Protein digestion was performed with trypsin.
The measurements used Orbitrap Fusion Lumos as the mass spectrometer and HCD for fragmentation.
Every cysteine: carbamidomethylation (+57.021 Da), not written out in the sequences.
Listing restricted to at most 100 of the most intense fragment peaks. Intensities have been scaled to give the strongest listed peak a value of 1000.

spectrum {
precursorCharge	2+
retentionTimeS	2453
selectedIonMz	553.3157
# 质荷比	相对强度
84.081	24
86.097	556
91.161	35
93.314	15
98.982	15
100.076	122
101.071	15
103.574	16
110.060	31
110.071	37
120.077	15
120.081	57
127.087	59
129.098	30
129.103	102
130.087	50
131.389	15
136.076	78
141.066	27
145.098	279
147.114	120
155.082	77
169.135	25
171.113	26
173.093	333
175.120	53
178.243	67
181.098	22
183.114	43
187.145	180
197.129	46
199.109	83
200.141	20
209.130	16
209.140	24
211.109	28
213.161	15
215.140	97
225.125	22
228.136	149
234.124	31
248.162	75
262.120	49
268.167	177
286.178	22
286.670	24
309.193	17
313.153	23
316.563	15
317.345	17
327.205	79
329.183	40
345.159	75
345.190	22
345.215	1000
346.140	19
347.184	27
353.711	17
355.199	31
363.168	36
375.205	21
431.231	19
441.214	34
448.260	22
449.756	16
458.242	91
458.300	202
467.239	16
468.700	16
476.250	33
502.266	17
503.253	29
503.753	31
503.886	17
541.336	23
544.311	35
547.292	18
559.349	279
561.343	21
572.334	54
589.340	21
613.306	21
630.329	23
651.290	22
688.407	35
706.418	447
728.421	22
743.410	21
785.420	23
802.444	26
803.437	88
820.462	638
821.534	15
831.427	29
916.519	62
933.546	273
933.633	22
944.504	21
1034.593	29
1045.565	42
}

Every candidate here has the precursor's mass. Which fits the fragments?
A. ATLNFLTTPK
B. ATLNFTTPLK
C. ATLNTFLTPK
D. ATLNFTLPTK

D; ATLNFTLPTK. Series b and y, matched ions: 11 for A, 11 for B, 10 for C and 13 for D.

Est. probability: 0.99
Ions assigned: 147.114 [y1], 248.162 [y2], 345.215 [y3], 458.300 [y4], 559.349 [y5], 706.418 [y6], 353.711 [y6 2+], 820.462 [y7], 933.546 [y8], 1034.593 [y9], 173.093 [b2], 286.178 [b3], 547.292 [b5], 129.103 [y1-H2O], 130.087 [y1-NH3], 327.205 [y3-H2O], 541.336 [y5-H2O], 688.407 [y6-H2O], 802.444 [y7-H2O], 803.437 [y7-NH3], 916.519 [y8-NH3], 155.082 [b2-H2O], 268.167 [b3-H2O], 630.329 [b6-H2O], 743.410 [b7-H2O], 145.098 [a2], 544.311 [precursor-H2O 2+], 171.113 [internal-PT-CO], 181.098 [internal-PT-H2O], 187.145 [internal-TL-CO], 197.129 [internal-TL-H2O], 199.109 [internal-PT], 200.141 [internal-LN-CO], 215.140 [internal-TL], 228.136 [internal-LN], 234.124 [internal-NF-CO], 262.120 [internal-NF], 329.183 [internal-TLN], 345.159 [internal-NFT-H2O], 363.168 [internal-NFT], 375.205 [internal-LNF], 476.250 [internal-TLNF], 84.081 [imm K-NH3], 86.097 [imm L/I], 120.081 [imm F]